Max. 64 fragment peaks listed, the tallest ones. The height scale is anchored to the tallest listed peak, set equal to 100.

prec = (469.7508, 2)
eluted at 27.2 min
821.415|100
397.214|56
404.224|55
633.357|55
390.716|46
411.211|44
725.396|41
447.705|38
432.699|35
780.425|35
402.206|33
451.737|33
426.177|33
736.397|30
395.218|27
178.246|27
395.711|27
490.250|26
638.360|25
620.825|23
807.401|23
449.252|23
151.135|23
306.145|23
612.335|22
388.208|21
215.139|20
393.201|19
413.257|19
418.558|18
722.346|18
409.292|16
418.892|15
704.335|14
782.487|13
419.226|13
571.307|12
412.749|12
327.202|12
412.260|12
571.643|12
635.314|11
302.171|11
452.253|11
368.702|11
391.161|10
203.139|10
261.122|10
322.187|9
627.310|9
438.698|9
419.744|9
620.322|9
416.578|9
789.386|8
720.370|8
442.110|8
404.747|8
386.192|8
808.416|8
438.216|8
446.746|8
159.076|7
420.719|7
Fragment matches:
393.201: y4
490.250: y5
627.310: y6
419.226: y8 2+
449.252: b4
720.370: b7
807.401: b8
789.386: b8-H2O
Call: TPIHPSSSL
Probability correct: 90%
Modifications: none; Elemental formula: C41H67N11O14; Matched intensity: 10%; Bonds covered: 6 of 8; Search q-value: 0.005; From protein: Endothelial transcription factor GATA-2 (GATA2, P23769); Residues: 457-465; Organism: Homo sapiens; Precursor neutral mass: 937.487 Da; Stretches of unproven order: P2-I3

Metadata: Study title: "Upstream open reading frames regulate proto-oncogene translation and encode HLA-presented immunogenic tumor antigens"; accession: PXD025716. The sample under study is from Homo sapiens. The sample: material: CD34-enriched hematopoietic progenitor cells from mobilized blood; clinical group: benign (no hematological malignancy); extract: HLA class I peptides (W6/32 immunoaffinity); method: nano-LC-MS/MS, Orbitrap Fusion Lumos, CID, positive. No protease digestion was performed before the peptides were measured. Fragmentation was done with CID.